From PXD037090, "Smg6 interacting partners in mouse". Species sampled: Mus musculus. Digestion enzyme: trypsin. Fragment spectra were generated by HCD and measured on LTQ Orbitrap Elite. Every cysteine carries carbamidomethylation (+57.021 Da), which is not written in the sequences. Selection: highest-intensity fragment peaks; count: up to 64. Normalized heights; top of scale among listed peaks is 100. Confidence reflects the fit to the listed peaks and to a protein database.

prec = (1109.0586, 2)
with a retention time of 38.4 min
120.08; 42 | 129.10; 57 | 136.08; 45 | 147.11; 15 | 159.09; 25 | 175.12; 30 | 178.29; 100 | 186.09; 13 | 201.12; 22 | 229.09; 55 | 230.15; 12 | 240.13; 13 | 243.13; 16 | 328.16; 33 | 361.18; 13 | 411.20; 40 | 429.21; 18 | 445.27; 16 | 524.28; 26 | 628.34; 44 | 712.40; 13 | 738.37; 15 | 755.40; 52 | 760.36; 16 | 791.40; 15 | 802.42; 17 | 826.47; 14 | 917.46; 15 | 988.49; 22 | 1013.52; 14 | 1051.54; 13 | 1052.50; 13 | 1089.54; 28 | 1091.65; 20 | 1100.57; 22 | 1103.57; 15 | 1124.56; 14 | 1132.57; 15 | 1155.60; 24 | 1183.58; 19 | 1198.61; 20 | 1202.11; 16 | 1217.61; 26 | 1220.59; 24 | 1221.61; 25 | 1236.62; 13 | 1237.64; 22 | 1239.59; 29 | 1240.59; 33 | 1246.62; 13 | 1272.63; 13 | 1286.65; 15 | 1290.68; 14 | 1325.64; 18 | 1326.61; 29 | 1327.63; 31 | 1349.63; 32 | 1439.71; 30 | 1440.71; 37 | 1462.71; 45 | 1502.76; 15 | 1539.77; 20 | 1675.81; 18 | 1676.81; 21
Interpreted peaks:
147.11 → y1+
445.27 → y4+
802.42 → y7+
917.46 → y8+
988.49 → y9+
1089.54 → y10+
1220.59 → y11+
1349.63 → y12+
1462.71 → y13+
1675.81 → y15+
229.09 → b3+
328.16 → b4+
429.21 → b5+
755.40 → b8+
129.10 → y1-H2O+
411.20 → b5-H2O+
524.28 → b6-H2O+
738.37 → b8-NH3+
1676.81 → y15+ isotope
Putative peptide: [+43.0058]-GAGVTLNVLEMTADDLENALK
How sure: 80%
Observed mass: 2216.103 Da